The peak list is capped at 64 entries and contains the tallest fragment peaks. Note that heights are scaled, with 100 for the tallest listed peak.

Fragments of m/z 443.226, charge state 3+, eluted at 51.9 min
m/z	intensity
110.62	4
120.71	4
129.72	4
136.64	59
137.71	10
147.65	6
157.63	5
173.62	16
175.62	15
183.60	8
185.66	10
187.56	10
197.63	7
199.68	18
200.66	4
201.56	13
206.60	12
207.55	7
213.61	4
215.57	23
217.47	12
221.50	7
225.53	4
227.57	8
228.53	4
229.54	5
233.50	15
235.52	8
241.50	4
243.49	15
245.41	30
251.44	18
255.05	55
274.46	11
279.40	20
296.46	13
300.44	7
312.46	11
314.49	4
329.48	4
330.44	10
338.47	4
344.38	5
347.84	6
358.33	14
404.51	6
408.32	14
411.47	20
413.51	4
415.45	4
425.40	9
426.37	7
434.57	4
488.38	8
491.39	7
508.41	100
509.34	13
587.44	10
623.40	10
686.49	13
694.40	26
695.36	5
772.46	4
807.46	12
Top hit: YDELIADPHVR
Confidence: almost certain, 99%
PTMs: none; Chemical formula: C59H90N16O19; Calculated mass: 1326.6568 Da; Intensity explained: 39%; Bonds covered: 8 of 10; Stretches of unproven order: Y1-D2, V10-R11
Peak annotations:
m/z 274.46: y2
m/z 411.47: y3
m/z 508.41: y4
m/z 255.05: y4 2+
m/z 623.40: y5
m/z 312.46: y5 2+
m/z 694.40: y6
m/z 347.84: y6 2+
m/z 807.46: y7
m/z 404.51: y7 2+
m/z 279.40: b2
m/z 408.32: b3
m/z 491.39: y4-NH3
m/z 509.34: y4 iso1
m/z 695.36: y6 iso1

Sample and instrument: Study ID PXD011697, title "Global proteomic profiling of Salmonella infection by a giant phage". The material is from Salmonella phage SPN3US. Recorded for this sample: material: cells; medium: M9CA medium with glucose. Cleavage enzyme: trypsin. Recorded on Orbitrap Fusion Lumos. Fragment masses are of low resolution, good to about 0.5 m/z.